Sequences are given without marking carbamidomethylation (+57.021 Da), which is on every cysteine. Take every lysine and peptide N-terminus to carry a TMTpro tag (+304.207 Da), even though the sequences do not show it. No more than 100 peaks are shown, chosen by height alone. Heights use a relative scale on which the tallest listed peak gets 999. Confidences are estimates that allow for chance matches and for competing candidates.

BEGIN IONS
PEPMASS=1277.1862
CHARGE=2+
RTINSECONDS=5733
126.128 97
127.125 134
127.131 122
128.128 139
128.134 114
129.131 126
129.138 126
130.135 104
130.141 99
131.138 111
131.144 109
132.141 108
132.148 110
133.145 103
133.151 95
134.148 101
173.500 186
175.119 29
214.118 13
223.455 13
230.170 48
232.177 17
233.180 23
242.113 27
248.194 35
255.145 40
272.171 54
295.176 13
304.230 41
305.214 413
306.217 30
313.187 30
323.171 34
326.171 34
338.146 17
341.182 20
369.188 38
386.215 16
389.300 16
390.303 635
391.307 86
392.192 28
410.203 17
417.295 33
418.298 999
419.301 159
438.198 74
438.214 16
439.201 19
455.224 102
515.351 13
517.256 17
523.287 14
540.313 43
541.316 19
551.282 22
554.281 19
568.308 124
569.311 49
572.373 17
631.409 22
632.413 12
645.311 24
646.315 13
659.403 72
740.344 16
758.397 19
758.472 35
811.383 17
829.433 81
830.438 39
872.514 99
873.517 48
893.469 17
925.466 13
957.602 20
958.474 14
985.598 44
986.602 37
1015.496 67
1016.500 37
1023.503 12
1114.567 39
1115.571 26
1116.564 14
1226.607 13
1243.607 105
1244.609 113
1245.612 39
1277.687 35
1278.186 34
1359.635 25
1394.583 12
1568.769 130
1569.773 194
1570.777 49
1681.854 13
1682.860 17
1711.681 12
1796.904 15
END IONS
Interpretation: IPGSVNIPLDEVGEALQMNPR - 0.99
Molecular formula: C105[13C]7H186N28[15N]2O35S; Monoisotopic mass: 2552.3593 Da; Bonds covered: 18 of 20; Protein match: Thiosulfate sulfurtransferase like domain containing 3 (Tstd3, A0ABK0LHM8); Position in protein: 74-94; Species: Rattus norvegicus; Order not fixed by the main ion series: P8-D10
Fragment annotation: 175.12 (y1) | 272.17 (y2) | 386.22 (y3) | 517.26 (y4) | 645.31 (y5) | 758.40 (y6) | 829.43 (y7) | 958.47 (y8) | 1015.50 (y9) | 1114.57 (y10) | 1243.61 (y11) | 1568.77 (y14) | 1681.85 (y15) | 418.30 (b1) | 515.35 (b2) | 572.37 (b3) | 659.40 (b4) | 758.47 (b5) | 872.51 (b6) | 985.60 (b7) | 255.15 (y2-NH3) | 369.19 (y3-NH3) | 390.30 (a1) | 631.41 (a4) | 957.60 (a7) | 214.12 (int(VN)) | 242.11 (int(PGS)) | 313.19 (int(ALQ)) | 326.17 (int(PLD)) | 341.18 (int(PGSV)) | 455.22 (int(PGSVN)) | 554.28 (int(PLDEV)) | 568.31 (int(PGSVNI)) | 305.21 (tag ion) | 126.13 (reporter) | 127.13 (reporter) | 127.13 (reporter) | 128.13 (reporter) | 128.13 (reporter) | 129.13 (reporter) | 129.14 (reporter) | 130.14 (reporter) | 130.14 (reporter) | 131.14 (reporter) | 131.14 (reporter) | 132.14 (reporter) | 132.15 (reporter) | 133.15 (reporter) | 133.15 (reporter) | 134.15 (reporter) | 306.22 (tag ion+i) | 391.31 (a1+i) | 419.30 (b1+i) | 569.31 (int(PGSVNI)+i) | 632.41 (a4+i) | 646.32 (y5+i) | 830.44 (y7+i) | 873.52 (b6+i) | 986.60 (b7+i) | 1016.50 (y9+i) | 1115.57 (y10+i) | 1244.61 (y11+i) | 1245.61 (y11+2i) | 1569.77 (y14+i) | 1570.78 (y14+2i) | 1682.86 (y15+i)

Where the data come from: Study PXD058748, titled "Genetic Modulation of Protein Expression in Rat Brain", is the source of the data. Taxonomy: Rattus norvegicus. The sample: material: whole brain. The protease here was trypsin. Fragmentation was carried out by HCD, with Orbitrap Fusion as the instrument.